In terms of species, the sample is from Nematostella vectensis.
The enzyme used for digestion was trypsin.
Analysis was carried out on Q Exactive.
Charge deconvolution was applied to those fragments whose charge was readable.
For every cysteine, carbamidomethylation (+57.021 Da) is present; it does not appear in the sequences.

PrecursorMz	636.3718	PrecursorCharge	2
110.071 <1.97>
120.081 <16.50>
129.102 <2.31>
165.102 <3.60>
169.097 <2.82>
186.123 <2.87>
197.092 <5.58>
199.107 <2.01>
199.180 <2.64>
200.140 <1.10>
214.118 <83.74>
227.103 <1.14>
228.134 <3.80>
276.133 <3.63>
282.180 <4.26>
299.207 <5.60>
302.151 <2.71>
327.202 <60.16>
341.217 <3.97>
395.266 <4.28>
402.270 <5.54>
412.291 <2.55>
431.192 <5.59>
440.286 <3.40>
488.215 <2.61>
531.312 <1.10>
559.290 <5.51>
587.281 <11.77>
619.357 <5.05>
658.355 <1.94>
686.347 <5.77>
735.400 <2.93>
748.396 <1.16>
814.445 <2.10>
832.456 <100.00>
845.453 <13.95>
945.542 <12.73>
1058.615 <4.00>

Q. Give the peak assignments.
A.
y4+: 402.270
y5+ +E: 531.312
y7+ +GF: 735.400
y8+ +P: 832.456
y9+ +I: 945.542
y10+ +I: 1058.615
b2+ +VN: 214.118
b3+ +I: 327.202
b4+ +I: 440.286
y1-H2O+: 129.102
y8-H2O+: 814.445
b2-NH3+: 197.092
a2+: 186.123
a3+: 299.207
a4+: 412.291
internal NI-CO: 200.140
internal NI: 228.134
internal PGF: 302.151
internal NII: 341.217
internal PGFE: 431.192
internal PGFEG: 488.215
internal PGFEGV: 587.281
imm F: 120.081

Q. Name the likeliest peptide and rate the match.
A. VNIIPGFEGVVK - high

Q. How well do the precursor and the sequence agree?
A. We calculate m/z 636.3715, so the error is +0.4 ppm.